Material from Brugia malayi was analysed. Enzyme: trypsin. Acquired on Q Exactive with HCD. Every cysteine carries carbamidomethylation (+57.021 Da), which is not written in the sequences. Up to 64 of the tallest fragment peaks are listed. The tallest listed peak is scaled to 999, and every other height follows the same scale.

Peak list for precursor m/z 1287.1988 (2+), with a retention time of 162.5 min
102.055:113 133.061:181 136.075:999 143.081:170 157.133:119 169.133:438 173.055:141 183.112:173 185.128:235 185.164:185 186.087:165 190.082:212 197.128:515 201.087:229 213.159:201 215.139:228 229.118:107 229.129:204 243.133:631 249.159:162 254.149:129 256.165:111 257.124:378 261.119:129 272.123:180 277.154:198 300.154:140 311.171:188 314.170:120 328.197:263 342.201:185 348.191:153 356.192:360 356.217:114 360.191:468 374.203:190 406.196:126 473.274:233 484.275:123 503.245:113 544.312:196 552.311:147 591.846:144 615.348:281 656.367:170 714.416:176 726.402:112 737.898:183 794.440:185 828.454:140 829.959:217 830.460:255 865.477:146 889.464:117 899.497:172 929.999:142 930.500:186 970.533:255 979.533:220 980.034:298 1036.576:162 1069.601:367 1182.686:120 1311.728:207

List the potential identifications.
1) VGAGAPVYLAAVLEYLAAEVLELAGN (99%)

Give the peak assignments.
102.055: immonium E
133.061: y1
136.075: immonium Y
173.055: y2-17
186.087: int GAG
190.082: y2
256.165: int LAA
257.124: int GAGA
261.119: y3
272.123: int AAE
300.154: int AEV
314.170: int ELA
328.197: a5
342.201: int VLE
348.191: int YLA
356.192: b5
356.217: int LEL
360.191: int PVY
374.203: y4
406.196: int LEY
473.274: int PVYL
503.245: y5
544.312: int PVYLA
552.311: b7
615.348: int PVYLAA
828.454: b9
899.497: b10
970.533: b11
1069.601: b12
1182.686: b13
1311.728: b14